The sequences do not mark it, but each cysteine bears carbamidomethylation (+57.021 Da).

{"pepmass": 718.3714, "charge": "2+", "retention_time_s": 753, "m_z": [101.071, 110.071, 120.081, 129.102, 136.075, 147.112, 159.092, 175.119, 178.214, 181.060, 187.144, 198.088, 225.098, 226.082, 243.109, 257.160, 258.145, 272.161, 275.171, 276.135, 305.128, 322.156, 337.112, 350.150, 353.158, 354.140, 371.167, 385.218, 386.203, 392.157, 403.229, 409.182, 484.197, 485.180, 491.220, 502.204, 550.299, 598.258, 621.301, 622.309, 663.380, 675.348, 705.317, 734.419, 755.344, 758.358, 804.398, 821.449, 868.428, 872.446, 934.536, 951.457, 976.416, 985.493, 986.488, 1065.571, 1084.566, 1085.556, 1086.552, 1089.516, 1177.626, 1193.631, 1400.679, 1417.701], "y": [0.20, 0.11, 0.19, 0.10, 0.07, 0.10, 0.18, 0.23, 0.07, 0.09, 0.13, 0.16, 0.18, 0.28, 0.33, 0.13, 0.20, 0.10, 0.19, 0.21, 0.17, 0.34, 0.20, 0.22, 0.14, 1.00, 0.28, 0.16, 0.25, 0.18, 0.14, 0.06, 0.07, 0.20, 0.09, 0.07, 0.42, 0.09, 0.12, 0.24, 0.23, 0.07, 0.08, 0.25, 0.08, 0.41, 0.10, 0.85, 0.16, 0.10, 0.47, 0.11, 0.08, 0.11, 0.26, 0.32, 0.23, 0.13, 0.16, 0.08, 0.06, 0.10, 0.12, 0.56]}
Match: QNQMLSALFQQK - confident
Formula: C62H102N18O19S
Precursor mass error: -0.5 ppm
Share of listed intensity explained: 58%
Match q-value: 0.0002
Explained peaks:
mz,ion
147.112,y1
275.171,y2
403.229,y3
550.299,y4
663.380,y5
734.419,y6
821.449,y7
934.536,y8
1065.571,y9
1193.631,y10
243.109,b2
371.167,b3
502.204,b4
129.102,y1-H2O
257.160,y2-H2O
258.145,y2-NH3
385.218,y3-H2O
386.203,y3-NH3
225.098,b2-H2O
226.082,b2-NH3
353.158,b3-H2O
354.140,b3-NH3
484.197,b4-H2O
485.180,b4-NH3
598.258,b5-NH3
755.344,b7-H2O
868.428,b8-H2O
101.071,a1
272.161,int. LSA
276.135,int. FQ
120.081,immonium F

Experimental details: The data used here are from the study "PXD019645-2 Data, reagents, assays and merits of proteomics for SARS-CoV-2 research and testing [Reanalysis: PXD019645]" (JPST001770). Cell line proteomes, deep-scale with peptide fractionation; LC-MS/MS on an Orbitrap Fusion Lumos; reanalysed with MaxQuant. Protein digestion was performed with trypsin. Instrument for these spectra: Orbitrap Fusion Lumos.